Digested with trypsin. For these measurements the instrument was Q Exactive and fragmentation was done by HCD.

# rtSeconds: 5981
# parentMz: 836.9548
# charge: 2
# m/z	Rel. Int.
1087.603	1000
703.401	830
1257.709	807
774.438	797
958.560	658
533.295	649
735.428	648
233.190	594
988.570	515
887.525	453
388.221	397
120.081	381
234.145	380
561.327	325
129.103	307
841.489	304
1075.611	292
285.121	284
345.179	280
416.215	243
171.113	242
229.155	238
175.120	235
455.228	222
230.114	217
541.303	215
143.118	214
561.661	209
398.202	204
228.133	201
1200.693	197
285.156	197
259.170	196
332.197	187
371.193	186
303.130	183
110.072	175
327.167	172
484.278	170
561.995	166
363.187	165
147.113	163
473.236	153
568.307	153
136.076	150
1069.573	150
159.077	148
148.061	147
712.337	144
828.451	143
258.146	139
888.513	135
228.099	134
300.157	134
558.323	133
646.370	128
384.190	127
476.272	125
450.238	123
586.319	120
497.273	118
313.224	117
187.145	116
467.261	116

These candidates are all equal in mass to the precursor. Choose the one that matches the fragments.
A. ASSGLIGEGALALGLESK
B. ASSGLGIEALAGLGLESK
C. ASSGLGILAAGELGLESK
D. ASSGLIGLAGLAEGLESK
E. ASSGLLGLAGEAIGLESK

B
Tally of matched b and y ions: 13 for A, 17 for B, 15 for C, 11 for D and 12 for E.

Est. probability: 90%
Assigned peaks:
mz,ion
129.103,y1-H2O
143.118,int GL-CO
147.113,y1
159.077,b2
171.113,int GL
228.099,b3-H2O
228.133,int GLG
234.145,y2
258.146,int SGL
285.121,b4-H2O
300.157,int GIE
303.130,b4
345.179,y3-H2O
363.187,y3
371.193,int GIEA
388.221,a5
398.202,b5-H2O
416.215,b5
455.228,b6-H2O
473.236,b6
476.272,y4
533.295,y5
558.323,a7
568.307,b7-H2O
586.319,b7
703.401,y7
774.438,y8
828.451,p-NH3++
887.525,y9
958.560,y10
1087.603,y11
1200.693,y12
1257.709,y13